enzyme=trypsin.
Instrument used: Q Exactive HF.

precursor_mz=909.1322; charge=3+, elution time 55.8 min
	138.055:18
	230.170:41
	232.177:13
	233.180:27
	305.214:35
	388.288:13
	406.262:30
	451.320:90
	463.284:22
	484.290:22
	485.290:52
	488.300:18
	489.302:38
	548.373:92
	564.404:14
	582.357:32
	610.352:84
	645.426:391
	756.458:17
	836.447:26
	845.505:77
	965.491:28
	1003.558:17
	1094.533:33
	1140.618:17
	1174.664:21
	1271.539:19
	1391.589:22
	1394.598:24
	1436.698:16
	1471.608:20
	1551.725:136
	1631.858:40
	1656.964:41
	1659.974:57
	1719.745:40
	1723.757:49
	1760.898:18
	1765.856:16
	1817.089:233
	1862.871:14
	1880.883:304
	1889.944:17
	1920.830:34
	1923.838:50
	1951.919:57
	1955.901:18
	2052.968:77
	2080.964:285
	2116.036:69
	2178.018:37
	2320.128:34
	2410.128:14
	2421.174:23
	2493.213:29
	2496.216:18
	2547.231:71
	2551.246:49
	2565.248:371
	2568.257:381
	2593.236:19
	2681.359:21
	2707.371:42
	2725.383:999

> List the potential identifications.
{"(tmtpro)-TGFPEEEGREDLTDAEPPK(tmtpro)": "confident, 99%"}

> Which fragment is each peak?
451.32 is y_1 | 548.37 is y_2 | 645.43 is y_3 | 845.51 is y_5 | 1174.66 is y_8 | 1631.86 is y_12 | 1760.90 is y_13 | 1889.94 is y_14 | 2116.04 is y_16 | 2320.13 is y_18 | 406.26 is b_1 | 463.28 is b_2 | 610.35 is b_3 | 836.45 is b_5 | 965.49 is b_6 | 1094.53 is b_7 | 1436.70 is b_10 | 1551.73 is b_11 | 1765.86 is b_13 | 1880.88 is b_14 | 1951.92 is b_15 | 2080.96 is b_16 | 2178.02 is b_17 | 756.46 is y_4-H2O | 1862.87 is b_14-H2O | 582.36 is a_3 | 2052.97 is a_16 | 2725.38 is parent | 305.21 is tag ion